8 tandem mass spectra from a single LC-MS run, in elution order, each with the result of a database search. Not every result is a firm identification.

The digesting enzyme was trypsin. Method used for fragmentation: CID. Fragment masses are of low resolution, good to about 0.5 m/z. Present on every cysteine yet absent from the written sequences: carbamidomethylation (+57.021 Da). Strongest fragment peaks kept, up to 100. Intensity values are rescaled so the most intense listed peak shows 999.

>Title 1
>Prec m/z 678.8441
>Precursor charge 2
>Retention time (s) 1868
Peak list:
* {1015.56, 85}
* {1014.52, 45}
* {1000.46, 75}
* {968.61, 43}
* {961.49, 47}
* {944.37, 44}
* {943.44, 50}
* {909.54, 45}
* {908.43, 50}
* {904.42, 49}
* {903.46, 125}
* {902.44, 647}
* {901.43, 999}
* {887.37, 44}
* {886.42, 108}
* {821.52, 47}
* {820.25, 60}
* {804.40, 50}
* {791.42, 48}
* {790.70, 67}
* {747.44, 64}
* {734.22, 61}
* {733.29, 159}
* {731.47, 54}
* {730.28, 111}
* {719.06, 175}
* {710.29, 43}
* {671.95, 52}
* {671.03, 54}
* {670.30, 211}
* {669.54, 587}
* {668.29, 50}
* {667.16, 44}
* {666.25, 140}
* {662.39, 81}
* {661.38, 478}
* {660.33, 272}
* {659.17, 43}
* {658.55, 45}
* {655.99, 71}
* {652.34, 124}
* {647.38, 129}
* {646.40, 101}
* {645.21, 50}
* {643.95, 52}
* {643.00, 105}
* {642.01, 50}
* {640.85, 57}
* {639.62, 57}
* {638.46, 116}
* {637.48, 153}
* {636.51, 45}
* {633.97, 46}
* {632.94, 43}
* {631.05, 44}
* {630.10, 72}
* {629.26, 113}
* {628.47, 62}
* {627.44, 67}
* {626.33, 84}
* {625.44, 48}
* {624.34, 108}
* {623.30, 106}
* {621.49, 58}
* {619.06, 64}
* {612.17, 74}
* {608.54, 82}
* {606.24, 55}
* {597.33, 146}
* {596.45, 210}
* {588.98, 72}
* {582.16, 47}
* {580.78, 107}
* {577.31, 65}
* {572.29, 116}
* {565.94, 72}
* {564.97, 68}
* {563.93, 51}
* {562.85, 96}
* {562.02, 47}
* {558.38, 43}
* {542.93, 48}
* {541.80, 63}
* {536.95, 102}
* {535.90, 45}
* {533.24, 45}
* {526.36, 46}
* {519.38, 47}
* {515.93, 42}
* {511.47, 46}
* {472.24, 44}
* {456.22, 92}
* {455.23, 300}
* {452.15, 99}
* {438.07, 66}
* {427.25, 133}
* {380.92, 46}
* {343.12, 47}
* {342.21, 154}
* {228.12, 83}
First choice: INNLPAPGTDSEK at M+1 - 99%
Modified residues: none | Theoretical neutral mass: 1354.6729 Da
Peak assignments:
228.12	b(2)
342.21	b(3)
427.25	a(4)
455.23	b(4)
456.22	b(4)+i
606.24	b(6)-NH3
623.30	b(6)
669.54	precursor-H2O^2
733.29	y(7)
734.22	y(7)+i
804.40	y(8)
901.43	y(9)
902.44	y(9)+i
1014.52	y(10)

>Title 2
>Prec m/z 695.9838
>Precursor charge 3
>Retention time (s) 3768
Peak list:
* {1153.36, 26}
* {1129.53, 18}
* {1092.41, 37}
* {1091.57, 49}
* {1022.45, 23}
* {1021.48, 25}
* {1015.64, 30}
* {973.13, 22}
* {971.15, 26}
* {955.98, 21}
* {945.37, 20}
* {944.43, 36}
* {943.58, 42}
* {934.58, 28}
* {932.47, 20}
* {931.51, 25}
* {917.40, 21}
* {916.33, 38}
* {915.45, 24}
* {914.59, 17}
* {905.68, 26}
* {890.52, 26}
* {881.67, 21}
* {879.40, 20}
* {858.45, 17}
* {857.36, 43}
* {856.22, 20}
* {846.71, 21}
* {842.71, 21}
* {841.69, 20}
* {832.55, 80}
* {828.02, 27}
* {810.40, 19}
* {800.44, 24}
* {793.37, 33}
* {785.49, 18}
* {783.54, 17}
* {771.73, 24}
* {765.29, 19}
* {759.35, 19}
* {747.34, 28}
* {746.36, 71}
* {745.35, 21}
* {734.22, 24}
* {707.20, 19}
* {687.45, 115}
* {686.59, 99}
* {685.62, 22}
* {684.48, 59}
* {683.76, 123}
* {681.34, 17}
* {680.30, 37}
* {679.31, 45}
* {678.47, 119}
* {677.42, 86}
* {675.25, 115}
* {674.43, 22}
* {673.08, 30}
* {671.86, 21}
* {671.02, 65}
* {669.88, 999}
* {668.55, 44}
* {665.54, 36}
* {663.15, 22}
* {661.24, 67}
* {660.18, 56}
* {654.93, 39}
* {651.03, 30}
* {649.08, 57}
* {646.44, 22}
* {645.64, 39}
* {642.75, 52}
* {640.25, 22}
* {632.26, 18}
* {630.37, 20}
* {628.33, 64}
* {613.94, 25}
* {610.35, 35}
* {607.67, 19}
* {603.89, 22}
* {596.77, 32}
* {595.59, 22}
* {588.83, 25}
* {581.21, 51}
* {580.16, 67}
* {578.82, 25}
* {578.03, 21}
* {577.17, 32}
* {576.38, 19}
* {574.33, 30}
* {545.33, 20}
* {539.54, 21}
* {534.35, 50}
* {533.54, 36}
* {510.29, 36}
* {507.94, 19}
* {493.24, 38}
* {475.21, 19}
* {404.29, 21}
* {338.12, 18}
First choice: AQTSTEQFEMWGDGLQTR at M+1 - 45%
Peak assignments:
404.29	y(3)
574.33	y(5)
669.88	y(11)^2 or b(11)^2

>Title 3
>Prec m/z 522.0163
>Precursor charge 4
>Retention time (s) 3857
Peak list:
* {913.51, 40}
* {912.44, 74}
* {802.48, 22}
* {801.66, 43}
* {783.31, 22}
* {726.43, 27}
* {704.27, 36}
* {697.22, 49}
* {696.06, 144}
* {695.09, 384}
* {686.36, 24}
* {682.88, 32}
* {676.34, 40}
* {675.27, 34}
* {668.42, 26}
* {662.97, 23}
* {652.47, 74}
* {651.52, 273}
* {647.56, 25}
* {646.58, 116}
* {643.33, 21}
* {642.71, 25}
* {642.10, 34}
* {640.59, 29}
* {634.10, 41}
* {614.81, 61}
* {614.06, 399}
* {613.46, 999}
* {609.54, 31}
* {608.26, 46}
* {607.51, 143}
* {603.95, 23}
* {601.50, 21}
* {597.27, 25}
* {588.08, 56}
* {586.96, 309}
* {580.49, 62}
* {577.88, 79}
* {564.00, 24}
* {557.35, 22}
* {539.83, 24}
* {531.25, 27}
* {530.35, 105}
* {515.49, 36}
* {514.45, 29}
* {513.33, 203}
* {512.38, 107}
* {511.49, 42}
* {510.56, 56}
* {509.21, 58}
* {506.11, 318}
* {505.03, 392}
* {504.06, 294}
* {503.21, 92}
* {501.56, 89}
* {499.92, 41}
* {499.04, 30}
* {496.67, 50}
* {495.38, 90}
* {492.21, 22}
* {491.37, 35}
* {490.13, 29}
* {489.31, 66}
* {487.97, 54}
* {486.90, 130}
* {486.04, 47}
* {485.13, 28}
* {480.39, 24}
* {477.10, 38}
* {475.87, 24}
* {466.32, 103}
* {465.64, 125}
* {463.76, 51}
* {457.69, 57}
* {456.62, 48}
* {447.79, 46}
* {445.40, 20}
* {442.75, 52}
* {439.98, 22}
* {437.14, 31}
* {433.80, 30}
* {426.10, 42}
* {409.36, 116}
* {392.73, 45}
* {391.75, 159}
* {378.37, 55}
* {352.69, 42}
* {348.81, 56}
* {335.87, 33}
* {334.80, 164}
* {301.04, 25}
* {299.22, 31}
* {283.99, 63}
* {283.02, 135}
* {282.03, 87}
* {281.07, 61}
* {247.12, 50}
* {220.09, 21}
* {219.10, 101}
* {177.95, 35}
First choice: FVVHNVSELELLM[Oxidation]MHNR at M+1 - 80%; FVVHNVSELELLMM[Oxidation]HNR at M+1 - 15%
The site of the modification is ambiguous.
Peak assignments (best match):
219.10	a(2)
247.12	b(2)
391.75	y(9)^3
513.33	b(9)^2
530.35	y(8)^2
557.35	y(4)
586.96	y(9)^2
597.27	b(5)
613.46	y(15)^3
646.58	y(16)^3
651.52	y(10)^2
695.09	y(11)^2
704.27	y(5)

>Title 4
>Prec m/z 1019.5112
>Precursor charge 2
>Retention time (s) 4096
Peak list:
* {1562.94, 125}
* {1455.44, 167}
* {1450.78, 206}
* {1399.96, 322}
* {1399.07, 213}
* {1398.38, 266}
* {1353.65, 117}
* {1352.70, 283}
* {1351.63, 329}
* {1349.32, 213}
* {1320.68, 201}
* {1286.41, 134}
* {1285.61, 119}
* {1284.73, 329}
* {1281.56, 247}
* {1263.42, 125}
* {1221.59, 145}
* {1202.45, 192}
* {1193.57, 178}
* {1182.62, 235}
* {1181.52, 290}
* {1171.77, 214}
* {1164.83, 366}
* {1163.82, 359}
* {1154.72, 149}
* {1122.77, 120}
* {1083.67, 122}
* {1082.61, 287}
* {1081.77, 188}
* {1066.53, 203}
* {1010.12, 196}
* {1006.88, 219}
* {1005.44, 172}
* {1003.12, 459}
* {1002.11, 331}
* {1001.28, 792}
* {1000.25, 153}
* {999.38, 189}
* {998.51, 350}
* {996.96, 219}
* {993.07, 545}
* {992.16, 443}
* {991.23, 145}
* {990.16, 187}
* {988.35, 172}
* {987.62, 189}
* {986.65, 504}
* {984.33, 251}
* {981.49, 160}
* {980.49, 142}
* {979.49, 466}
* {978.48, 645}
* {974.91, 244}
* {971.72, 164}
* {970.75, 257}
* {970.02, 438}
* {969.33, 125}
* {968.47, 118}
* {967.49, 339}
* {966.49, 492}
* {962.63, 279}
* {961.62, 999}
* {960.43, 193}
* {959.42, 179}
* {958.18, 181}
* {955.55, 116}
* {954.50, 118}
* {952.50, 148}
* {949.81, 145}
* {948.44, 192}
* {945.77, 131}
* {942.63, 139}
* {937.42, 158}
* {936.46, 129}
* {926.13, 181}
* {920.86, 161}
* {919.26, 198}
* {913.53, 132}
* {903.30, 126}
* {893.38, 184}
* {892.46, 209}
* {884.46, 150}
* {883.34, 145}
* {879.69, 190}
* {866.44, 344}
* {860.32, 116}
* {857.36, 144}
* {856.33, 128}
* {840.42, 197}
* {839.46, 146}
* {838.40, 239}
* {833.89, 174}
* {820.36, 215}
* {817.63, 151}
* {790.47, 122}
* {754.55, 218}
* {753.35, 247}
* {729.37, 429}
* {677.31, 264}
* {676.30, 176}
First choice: ADNASGAVAVDSLLNYETVK at M+1 - 99%
Modified residues: none | Theoretical neutral mass: 2036.0062 Da
Peak assignments:
676.30	y(12)^2
753.35	y(6)
856.33	b(10)
866.44	y(7)
979.49	y(8)
980.49	y(8)+i
1010.12	precursor-H2O^2
1066.53	y(9)
1181.52	y(10)
1182.62	y(10)+i
1284.73	b(14)
1285.61	b(14)+i
1351.63	y(12)
1352.70	y(12)+i
1450.78	y(13)

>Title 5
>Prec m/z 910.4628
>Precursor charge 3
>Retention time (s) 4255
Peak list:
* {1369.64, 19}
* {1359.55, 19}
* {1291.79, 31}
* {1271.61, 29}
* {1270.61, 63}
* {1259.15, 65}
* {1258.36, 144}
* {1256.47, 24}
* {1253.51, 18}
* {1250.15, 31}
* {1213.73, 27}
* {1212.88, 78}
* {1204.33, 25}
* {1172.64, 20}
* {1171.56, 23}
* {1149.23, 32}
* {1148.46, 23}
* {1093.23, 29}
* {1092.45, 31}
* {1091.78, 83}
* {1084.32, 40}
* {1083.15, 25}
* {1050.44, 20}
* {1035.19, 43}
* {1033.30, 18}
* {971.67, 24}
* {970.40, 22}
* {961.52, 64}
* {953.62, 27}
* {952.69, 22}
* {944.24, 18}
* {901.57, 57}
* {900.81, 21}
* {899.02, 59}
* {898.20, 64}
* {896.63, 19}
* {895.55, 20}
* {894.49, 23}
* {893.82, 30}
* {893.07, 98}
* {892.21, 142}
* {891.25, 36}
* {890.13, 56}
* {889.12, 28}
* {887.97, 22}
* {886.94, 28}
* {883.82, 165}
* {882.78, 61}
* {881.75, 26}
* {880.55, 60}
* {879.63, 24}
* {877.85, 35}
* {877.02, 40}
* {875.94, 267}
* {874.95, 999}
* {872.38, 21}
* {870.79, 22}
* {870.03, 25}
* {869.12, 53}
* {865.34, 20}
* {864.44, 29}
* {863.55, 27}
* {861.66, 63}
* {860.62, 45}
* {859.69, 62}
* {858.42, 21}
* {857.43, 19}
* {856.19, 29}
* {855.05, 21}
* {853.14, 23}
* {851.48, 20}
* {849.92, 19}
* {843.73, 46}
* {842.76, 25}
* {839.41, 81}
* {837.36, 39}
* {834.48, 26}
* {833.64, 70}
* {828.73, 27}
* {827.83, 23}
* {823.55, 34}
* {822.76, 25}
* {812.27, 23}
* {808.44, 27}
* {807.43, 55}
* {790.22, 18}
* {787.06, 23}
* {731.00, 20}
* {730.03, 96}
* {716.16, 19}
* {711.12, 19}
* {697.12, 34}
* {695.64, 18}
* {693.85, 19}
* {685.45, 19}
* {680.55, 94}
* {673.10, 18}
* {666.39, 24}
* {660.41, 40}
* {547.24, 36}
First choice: NVPNLQSHLENIVGENYFLNQSAK at M+1 - 99%
Modified residues: none | Theoretical neutral mass: 2727.3616 Da
Peak assignments:
547.24	y(5)
660.41	y(6)
666.39	b(6)
680.55	b(12)^2
730.03	b(13)^2
807.43	y(7)
808.44	y(7)+i
839.41	y(22)^3
970.40	y(8)
1091.78	b(19)^2
1258.36	y(22)^2
1270.61	y(11)
1271.61	y(11)+i
1369.64	y(12)

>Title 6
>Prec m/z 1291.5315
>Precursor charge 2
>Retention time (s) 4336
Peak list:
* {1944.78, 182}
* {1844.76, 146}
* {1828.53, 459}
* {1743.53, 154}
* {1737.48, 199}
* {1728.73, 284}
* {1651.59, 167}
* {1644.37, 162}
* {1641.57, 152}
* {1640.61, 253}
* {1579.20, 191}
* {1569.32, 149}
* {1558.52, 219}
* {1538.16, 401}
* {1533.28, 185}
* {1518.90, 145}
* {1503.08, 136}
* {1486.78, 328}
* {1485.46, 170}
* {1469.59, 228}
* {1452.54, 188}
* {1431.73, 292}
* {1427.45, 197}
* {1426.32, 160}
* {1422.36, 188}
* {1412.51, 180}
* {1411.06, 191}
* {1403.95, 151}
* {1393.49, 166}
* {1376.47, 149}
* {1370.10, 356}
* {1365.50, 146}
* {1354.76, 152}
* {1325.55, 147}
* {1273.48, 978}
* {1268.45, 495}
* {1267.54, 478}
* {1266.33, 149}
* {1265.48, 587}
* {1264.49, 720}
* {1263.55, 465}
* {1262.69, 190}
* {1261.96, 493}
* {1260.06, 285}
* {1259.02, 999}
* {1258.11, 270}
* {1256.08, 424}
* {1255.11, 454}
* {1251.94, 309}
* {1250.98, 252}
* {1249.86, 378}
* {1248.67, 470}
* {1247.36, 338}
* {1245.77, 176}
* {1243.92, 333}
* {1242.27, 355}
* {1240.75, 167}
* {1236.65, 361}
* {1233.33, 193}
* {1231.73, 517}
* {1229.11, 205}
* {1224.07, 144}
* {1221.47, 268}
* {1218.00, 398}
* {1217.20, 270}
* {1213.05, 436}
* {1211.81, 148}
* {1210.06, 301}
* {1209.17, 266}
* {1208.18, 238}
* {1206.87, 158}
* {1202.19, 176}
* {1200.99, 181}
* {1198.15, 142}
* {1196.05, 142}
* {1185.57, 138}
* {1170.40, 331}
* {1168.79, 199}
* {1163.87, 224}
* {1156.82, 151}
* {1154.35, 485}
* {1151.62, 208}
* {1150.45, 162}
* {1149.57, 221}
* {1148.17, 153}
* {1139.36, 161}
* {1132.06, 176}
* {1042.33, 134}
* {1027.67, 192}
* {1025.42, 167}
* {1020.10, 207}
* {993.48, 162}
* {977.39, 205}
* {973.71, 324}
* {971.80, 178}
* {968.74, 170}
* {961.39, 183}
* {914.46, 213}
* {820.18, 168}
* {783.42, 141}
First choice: IM[Oxidation]DDFDTSGNDTVEEDEFVAGMK at M+1 - 60%
Peak assignments:
1025.42	y(9)
1154.35	y(10)
1354.76	y(12)
1427.45	b(13)
1469.59	y(13)
1640.61	y(15)
1641.57	y(15)+i
1828.53	y(17)

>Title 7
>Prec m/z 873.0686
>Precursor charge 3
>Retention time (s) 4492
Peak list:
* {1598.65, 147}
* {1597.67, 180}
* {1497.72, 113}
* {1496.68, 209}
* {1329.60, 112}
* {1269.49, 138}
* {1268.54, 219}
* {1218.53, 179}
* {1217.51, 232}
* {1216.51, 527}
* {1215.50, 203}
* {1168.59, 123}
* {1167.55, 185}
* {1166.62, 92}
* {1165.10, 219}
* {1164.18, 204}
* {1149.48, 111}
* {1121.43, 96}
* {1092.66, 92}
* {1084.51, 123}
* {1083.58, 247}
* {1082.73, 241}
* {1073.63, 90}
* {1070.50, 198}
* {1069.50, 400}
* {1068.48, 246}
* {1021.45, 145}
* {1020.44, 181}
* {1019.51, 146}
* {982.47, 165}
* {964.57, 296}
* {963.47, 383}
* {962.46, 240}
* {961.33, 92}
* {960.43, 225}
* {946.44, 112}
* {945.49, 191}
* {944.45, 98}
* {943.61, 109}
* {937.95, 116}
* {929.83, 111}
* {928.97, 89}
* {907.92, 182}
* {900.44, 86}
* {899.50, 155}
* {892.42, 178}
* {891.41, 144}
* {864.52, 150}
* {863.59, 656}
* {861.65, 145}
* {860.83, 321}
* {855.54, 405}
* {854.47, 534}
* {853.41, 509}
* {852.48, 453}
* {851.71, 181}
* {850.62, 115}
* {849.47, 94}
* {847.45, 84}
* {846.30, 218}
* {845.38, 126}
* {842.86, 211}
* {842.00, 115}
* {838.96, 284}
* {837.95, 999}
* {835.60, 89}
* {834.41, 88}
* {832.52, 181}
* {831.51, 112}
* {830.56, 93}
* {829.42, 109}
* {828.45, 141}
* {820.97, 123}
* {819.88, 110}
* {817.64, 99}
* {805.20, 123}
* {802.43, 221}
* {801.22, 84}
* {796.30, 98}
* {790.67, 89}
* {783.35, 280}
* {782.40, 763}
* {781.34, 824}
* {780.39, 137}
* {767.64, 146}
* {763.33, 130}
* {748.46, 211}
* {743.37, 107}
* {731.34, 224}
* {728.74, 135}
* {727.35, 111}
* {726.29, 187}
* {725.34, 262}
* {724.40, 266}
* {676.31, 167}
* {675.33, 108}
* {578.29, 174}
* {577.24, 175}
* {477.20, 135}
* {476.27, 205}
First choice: TGMYNMYFIHCDPALAGLEIDGK at M+1 - 99%
Modified residues: only the fixed ones | Theoretical neutral mass: 2615.1859 Da
Peak assignments:
731.34	y(7)
748.46	y(14)^2
802.43	y(8)
805.20	y(15)^2
907.92	b(15)^2
943.61	b(16)^2
1082.73	y(19)^2
1083.58	y(11)
1084.51	y(11)+i
1121.43	b(9)
1149.48	b(20)^2
1164.18	y(20)^2

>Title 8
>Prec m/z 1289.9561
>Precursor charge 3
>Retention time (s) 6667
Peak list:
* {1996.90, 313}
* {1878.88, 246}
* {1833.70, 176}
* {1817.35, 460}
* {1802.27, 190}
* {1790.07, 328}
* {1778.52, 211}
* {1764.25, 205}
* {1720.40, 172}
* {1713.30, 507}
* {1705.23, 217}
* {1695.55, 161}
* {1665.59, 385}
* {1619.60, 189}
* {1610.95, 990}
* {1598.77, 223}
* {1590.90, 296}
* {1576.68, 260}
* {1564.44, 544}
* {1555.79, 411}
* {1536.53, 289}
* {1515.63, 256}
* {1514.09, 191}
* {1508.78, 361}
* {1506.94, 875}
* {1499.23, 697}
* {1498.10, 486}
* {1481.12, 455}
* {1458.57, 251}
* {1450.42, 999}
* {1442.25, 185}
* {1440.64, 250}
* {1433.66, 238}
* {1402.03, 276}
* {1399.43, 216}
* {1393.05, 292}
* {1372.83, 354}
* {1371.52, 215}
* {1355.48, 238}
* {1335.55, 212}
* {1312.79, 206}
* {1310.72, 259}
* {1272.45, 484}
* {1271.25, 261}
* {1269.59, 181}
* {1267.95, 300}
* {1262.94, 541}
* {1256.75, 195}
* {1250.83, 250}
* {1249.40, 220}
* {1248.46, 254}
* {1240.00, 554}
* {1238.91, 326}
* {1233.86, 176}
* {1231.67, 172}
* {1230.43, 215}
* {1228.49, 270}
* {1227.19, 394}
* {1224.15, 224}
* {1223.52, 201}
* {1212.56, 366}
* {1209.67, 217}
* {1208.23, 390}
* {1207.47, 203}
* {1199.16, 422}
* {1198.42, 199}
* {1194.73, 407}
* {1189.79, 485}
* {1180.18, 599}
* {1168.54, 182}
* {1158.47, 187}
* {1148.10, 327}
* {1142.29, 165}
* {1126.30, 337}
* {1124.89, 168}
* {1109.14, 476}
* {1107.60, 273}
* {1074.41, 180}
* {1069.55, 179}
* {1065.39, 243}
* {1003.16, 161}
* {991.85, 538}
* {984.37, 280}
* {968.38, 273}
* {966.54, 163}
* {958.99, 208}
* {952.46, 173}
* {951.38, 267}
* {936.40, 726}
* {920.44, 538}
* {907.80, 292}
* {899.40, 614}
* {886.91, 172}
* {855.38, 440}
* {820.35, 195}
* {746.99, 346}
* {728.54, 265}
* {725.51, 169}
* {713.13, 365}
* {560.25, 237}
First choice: SNLQDLAILTGGEVITEELGMNLENFEPNM[Oxidation]LGTCK at M+1 - 85%
Modified residues: oxidation on M30 | Theoretical neutral mass: 3865.8424 Da
Peak assignments:
560.25	y(5)-H2O
725.51	y(6)
728.54	y(12)^2
855.38	b(8)
936.40	y(8)
968.38	b(9)
1065.39	y(9)
1069.55	b(10)
1212.56	y(10)
1228.49	y(21)^2
1271.25	b(24)^2
1312.79	b(13)
1371.52	y(24)^2
1402.03	b(26)^2
1450.42	y(26)^2
1506.94	y(27)^2
1598.77	y(29)^2
1713.30	y(31)^2
1833.70	y(33)^2
1996.90	b(19)